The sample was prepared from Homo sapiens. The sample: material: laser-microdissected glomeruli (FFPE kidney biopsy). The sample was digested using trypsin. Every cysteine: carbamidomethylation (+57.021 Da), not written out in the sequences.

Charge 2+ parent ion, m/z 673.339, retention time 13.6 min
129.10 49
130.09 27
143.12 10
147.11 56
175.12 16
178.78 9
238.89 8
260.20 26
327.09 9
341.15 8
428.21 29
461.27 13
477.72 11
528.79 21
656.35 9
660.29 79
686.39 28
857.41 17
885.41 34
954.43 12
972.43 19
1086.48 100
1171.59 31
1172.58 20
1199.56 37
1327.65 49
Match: SSDRVDGPASNLK (secure, 99%)
Mods: none
Elemental formula: C54H92N18O22
Calculated mass: 1344.6634 Da
Bonds covered: 7 of 12
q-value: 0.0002
Organism: Homo sapiens
Measured neutral mass: 1344.663 Da
Residues whose order the peaks leave open: R4-D6, G7-A9
Explained peaks:
* 147.11 = y1 +K
* 260.20 = y2 +L
* 461.27 = y4 +SN
* 686.39 = y7 +GPA
* 528.79 = y10++ +RVD
* 1171.59 = y11 +D
* 660.29 = b6
* 885.41 = b9 +GPA
* 972.43 = b10 +S
* 1086.48 = b11 +N
* 1199.56 = b12 +L
* 129.10 = y1-H2O
* 130.09 = y1-NH3
* 954.43 = b10-H2O
* 477.72 = b10-H2O++
* 857.41 = a9
* 341.15 = DGPA internal